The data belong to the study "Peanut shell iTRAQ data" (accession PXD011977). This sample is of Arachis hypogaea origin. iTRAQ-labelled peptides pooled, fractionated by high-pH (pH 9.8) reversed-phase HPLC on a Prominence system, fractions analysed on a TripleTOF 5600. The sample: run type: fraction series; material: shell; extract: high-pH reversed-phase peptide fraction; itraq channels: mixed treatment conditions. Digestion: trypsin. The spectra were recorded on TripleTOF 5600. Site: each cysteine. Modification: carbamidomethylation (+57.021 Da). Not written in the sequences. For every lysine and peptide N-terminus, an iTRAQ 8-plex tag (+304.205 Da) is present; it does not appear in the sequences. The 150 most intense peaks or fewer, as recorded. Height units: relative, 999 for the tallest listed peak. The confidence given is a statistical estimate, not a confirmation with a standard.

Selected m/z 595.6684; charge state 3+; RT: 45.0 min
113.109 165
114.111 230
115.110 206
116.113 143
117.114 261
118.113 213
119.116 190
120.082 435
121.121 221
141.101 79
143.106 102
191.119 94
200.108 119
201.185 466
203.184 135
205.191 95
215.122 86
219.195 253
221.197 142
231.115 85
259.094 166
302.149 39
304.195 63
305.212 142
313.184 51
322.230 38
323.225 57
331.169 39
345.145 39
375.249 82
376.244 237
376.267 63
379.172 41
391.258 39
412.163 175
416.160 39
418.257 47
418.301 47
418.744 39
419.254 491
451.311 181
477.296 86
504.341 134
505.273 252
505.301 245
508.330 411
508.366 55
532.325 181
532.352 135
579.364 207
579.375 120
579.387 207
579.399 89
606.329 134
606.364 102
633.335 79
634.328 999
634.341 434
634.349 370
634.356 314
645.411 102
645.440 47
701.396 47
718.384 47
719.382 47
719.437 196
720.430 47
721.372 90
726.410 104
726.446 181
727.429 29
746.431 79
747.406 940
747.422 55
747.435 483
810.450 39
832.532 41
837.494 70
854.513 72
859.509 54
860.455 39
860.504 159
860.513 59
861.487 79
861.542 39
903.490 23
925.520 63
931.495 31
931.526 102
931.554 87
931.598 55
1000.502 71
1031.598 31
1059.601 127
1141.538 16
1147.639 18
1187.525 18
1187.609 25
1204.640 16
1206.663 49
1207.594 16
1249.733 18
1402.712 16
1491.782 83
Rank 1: AEELLAQFAGK - 99%
Modifications: only the fixed ones; Theoretical neutral mass: 1784.0294 Da; Precursor mass error: -25.7 ppm; Share of listed intensity explained: 31%; Bonds covered: 10 of 10; Precursor neutral mass: 1783.983 Da; Order taken from the database: none
Fragment assignments:
| m/z | ion |
|---|---|
| 113.109 | reporter ion |
| 114.111 | reporter ion |
| 115.110 | reporter ion |
| 116.113 | reporter ion |
| 117.114 | reporter ion |
| 118.113 | reporter ion |
| 119.116 | reporter ion |
| 121.121 | reporter ion |
| 305.212 | tag ion |
| 376.244 | b1 |
| 451.311 | y1 |
| 477.296 | a2 |
| 505.301 | b2 |
| 508.330 | y2 |
| 579.375 | y3 |
| 606.329 | a3 |
| 634.341 | b3 |
| 726.446 | y4 |
| 747.422 | b4 |
| 837.494 | y5-NH3 |
| 854.513 | y5 |
| 860.504 | b5 |
| 931.554 | b6 |
| 1059.601 | b7 |
| 1206.663 | b8 |